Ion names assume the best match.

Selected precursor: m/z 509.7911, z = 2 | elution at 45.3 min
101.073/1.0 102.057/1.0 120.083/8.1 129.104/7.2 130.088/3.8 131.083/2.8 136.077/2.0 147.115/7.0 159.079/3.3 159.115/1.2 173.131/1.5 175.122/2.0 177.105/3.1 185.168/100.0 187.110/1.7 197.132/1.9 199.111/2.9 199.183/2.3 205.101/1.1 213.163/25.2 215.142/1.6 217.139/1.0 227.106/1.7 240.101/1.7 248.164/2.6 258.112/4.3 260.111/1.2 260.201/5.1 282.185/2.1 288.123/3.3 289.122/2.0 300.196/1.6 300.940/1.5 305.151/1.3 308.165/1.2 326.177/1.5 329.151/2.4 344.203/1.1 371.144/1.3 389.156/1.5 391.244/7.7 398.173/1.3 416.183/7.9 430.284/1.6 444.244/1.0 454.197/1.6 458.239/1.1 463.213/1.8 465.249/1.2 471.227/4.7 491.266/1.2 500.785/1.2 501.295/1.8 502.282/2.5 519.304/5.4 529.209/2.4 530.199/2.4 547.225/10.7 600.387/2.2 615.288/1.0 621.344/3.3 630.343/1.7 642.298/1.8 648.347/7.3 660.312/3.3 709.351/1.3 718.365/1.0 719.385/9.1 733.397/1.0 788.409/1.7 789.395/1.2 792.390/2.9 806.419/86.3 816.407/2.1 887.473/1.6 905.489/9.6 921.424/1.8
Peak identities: [(185.168, "a2"), (806.419, "y7"), (213.163, "b2"), (905.489, "y8"), (719.385, "y6"), (416.183, "int SAEQ"), (391.244, "y3"), (648.347, "y5"), (129.104, "y1-H2O"), (147.115, "y1"), (519.304, "y4"), (260.201, "y2"), (258.112, "int EQ"), (130.088, "y1-NH3"), (159.079, "int SA"), (288.123, "int SAE"), (131.083, "int SA-CO"), (502.282, "y4-NH3"), (329.151, "int AEQ"), (282.185, "b3-H2O"), (501.295, "y4-H2O"), (630.343, "y5-H2O"), (788.409, "y7-H2O"), (240.101, "int EQ-H2O"), (187.110, "int VS"), (300.196, "b3"), (887.473, "y8-H2O"), (389.156, "int EQM"), (371.144, "int EQM-H2O"), (789.395, "y7-NH3"), (260.111, "int QM"), (159.115, "int VS-CO"), (500.785, "prec-H2O^2+"), (101.073, "immonium Q"), (444.244, "y8-H2O^2+"), (102.057, "immonium E")]
Shortlist: {"LVSAEQMLK": "99%"}
Formula: C44H79N11O14S
Mass error: +14.5 ppm
Matched intensity: 78%
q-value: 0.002
Observed mass: 1017.568 Da
Cleavage: one end was not made by the enzyme
Order not fixed by the main ion series: none

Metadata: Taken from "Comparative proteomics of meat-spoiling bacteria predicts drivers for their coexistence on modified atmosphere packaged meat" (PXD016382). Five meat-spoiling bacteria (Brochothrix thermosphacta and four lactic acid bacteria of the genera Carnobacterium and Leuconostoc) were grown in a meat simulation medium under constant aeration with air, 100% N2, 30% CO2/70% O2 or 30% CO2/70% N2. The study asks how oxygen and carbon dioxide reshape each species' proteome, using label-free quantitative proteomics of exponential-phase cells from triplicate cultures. Conditions of this sample: material: bacterial cells; medium: meat simulation medium; time: exponential growth phase. The digest was prepared with trypsin. MS/MS on Q Exactive HF-X, fragmentation by HCD.